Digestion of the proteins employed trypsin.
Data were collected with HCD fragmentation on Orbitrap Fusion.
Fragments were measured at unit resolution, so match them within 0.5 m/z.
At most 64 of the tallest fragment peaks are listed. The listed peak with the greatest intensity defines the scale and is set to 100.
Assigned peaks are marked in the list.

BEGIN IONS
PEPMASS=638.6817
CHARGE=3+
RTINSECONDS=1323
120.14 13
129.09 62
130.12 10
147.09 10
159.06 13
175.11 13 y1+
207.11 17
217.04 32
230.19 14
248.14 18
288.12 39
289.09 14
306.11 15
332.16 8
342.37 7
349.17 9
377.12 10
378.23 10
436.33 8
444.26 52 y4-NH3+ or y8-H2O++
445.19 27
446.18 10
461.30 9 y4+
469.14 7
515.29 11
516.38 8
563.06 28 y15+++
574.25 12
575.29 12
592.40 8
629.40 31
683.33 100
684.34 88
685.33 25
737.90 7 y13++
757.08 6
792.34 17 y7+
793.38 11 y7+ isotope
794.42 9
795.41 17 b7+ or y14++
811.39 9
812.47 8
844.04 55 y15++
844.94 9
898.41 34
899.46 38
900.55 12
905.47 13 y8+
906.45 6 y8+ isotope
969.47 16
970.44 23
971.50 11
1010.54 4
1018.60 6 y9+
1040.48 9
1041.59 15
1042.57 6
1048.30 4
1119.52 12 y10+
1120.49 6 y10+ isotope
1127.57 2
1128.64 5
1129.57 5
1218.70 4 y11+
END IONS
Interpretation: VKPN(+0.98)QQVTIIDSEGKTR (75%) or VKPNQ(+0.98)QVTIIDSEGKTR (10%) or VKPNQQ(+0.98)VTIIDSEGKTR (10%)
The fragments leave the site open.
Precursor neutral mass: 1913.023 Da